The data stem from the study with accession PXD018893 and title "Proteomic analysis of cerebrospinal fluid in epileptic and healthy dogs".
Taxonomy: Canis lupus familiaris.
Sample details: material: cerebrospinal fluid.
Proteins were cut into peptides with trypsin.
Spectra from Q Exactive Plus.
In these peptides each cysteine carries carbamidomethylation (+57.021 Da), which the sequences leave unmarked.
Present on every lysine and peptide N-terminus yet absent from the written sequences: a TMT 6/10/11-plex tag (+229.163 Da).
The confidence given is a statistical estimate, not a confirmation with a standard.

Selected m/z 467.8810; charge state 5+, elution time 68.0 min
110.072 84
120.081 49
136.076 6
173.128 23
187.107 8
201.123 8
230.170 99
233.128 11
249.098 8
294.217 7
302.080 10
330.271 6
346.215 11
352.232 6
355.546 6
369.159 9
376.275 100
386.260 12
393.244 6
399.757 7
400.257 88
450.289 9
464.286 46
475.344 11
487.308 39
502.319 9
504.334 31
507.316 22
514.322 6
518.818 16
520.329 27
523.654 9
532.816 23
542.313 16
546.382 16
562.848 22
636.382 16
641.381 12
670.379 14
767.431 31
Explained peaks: 376.275 = y1; 230.170 = whole tag; 400.257 = b3(2+); 110.072 = Imm-H; 120.081 = Imm-F; 464.286 = b4(2+); 767.431 = y4; 532.816 = b5(2+); 562.848 = y5(2+); 507.316 = y2; 636.382 = y6(2+); 670.379 = y3; 523.654 = b7(3+); 294.217 = b1(2+); 136.076 = Imm-Y; 355.546 = b5(3+)
Interpretation: KPDQHFKPYMK
Probability correct: 0.99
Monoisotopic mass: 2334.3694 Da; Mass error: -0.3 ppm; Bonds covered: 9 of 10; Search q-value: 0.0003; Protein: Autotaxin (ENPP2, A0A8C0YTW1); Location: 563-573; Organism: Canis lupus; Order not fixed by the main ion series: P2-D3